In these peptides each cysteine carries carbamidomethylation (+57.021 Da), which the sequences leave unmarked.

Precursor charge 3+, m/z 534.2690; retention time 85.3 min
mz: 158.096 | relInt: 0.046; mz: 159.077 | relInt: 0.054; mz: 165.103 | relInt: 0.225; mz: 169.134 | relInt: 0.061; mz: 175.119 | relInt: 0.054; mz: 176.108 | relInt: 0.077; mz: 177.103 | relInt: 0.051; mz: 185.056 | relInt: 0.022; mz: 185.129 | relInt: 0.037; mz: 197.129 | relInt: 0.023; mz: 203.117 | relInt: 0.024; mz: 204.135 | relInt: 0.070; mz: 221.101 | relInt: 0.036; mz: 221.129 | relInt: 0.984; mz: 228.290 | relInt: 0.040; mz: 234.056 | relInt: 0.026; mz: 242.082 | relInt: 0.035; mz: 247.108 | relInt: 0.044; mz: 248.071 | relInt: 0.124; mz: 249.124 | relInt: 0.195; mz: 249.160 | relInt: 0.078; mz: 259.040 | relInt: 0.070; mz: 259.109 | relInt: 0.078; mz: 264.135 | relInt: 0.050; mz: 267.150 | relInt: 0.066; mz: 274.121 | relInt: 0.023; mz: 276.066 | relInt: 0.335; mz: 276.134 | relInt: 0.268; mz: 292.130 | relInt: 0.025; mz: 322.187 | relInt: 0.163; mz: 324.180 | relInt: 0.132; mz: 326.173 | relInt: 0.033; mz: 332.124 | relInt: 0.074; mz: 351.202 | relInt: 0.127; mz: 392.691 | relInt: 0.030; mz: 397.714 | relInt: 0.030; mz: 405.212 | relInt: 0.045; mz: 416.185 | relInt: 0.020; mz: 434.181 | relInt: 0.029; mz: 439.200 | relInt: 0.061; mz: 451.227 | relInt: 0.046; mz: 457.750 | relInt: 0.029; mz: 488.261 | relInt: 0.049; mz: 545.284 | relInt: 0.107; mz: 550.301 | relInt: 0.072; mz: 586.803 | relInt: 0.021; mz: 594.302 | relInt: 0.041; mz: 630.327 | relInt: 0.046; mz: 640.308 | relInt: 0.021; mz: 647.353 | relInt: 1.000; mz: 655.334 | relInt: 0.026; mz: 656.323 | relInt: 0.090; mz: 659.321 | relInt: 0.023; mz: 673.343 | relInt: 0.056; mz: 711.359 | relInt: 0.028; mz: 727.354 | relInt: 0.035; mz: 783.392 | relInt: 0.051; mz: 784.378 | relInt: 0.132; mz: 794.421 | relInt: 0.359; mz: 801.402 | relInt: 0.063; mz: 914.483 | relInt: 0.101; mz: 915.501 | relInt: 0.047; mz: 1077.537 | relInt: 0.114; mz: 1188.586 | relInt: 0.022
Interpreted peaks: nothing assigned
Best candidate: none found
Neutral mass: 1599.785 Da

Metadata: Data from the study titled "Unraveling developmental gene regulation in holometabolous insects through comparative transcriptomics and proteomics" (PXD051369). The sample derives from Bombyx mori. Experimental condition: material: whole animal; time: pupa, day 3 post-pupation; stage: pupa. The protease here was trypsin. Data were collected with HCD fragmentation on Orbitrap Exploris 480.